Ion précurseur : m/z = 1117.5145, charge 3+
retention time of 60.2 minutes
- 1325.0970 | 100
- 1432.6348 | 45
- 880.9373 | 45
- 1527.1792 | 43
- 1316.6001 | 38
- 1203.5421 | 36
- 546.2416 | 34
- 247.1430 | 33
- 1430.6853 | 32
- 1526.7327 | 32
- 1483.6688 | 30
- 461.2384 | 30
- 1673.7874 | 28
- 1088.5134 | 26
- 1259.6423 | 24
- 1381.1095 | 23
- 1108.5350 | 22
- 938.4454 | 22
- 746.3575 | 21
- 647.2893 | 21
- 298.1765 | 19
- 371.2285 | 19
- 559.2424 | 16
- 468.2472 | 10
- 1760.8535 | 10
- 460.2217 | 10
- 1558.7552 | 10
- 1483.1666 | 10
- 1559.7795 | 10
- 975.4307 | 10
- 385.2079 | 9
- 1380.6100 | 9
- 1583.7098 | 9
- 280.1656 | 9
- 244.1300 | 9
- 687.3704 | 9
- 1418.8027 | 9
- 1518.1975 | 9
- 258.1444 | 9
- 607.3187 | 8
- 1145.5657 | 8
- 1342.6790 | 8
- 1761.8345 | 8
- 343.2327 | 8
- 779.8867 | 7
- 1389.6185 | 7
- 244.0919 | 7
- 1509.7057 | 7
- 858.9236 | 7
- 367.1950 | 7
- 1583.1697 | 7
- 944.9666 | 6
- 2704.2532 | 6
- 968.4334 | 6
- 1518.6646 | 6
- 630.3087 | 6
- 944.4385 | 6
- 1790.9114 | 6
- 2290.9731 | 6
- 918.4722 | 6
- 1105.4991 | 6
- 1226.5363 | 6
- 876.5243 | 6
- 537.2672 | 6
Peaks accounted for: 280.1656 b3-H2O, 298.1765 b3, 367.1950 b4-H2O, 385.2079 b4, 468.2472 b5-H2O, 607.3187 y5, 880.9373 y14++, 938.4454 y15++, 1259.6423 y10, 1325.0970 y22++, 1380.6100 y23-NH3++, 1381.1095 y23-NH3++ isotope, 1432.6348 y24++, 1483.1666 y25++, 1483.6688 y25++ isotope, 1760.8535 y14
Ranked matches:
* SPISTSQPTNQSMDDTREDIYVNYPTFSR at M+1: 70%
* SPISTSQ(deam)PTNQSMDDTREDIYVNYPTFSR: 15%
A deamidated peptide is hard to tell from a heavier isotope of the unmodified one.
Species: Homo sapiens
Observed mass: 3349.522 Da (M+1 peak)

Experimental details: The sample comes from Homo sapiens. Sample conditions: clinical group: rheumatoid arthritis; material: CD14+ monocytes; treatment: tocilizumab; time: 4 months; method: LC-MS/MS Q Exactive. The proteins had been digested by trypsin. Note that fragmentation was by HCD.